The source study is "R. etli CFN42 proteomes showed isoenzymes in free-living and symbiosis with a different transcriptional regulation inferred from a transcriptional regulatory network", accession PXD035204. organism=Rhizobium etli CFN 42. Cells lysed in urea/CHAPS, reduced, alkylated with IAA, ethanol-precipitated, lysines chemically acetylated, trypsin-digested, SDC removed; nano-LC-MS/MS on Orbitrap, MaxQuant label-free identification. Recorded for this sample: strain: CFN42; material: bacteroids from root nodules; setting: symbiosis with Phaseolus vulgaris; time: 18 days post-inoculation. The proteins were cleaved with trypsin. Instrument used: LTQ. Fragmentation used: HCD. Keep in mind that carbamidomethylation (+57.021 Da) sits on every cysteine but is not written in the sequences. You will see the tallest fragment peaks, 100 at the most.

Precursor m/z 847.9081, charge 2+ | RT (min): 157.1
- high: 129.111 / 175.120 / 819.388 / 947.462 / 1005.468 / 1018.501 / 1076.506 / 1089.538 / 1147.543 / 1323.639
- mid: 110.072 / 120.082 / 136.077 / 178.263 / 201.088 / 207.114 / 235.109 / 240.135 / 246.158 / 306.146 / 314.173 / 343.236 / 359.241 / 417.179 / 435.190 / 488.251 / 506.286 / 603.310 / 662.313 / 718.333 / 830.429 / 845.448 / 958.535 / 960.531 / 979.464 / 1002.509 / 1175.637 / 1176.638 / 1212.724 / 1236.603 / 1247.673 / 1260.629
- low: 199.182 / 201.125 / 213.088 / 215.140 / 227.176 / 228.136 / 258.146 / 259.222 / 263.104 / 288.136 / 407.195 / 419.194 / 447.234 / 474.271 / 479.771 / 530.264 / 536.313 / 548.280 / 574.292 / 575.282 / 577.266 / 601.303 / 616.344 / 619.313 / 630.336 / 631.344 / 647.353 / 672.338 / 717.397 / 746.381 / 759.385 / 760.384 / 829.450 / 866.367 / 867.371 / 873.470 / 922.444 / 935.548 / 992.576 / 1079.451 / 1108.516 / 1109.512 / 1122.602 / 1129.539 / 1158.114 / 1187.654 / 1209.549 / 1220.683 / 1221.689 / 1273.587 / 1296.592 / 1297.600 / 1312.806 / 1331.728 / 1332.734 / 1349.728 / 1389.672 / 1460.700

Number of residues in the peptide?
The peptide is 15 residues long.

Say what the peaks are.
175.120 = y1 +R | 246.158 = y2 +A | 359.241 = y3 +I | 474.271 = y4 +D | 603.310 = y5 +E | 819.388 = y7 +TD | 1005.468 = y8 +W | 1076.506 = y9 +A | 1147.543 = y10 +A | 1260.629 = y11 +I | 1389.672 = y12 +E | 1460.700 = y13 +A | 235.109 = b2 +SF | 306.146 = b3 +A | 435.190 = b4 +E | 619.313 = b6 +IA | 1129.539 = y10-H2O | 288.136 = b3-H2O | 417.179 = b4-H2O | 530.264 = b5-H2O | 601.303 = b6-H2O | 672.338 = b7-H2O | 207.114 = a2 | 407.195 = a4 | 201.088 = int(AE) | 314.173 = int(AEI) | 120.082 = imm(F)

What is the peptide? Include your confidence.
SFAEIAAWTDEDIAR - secure
Probably co-isolated: LSGLSFAAVWSSPSER, 2+, precursor 847.43. Ions: 201.125 = b2 | 258.146 = b3 | 488.251 = y4 | 575.282 = y5 | 662.313 = y6 | 947.462 = y8 | 1018.501 = y9 | 1089.538 = y10 | 1236.603 = y11 | 1323.639 = y12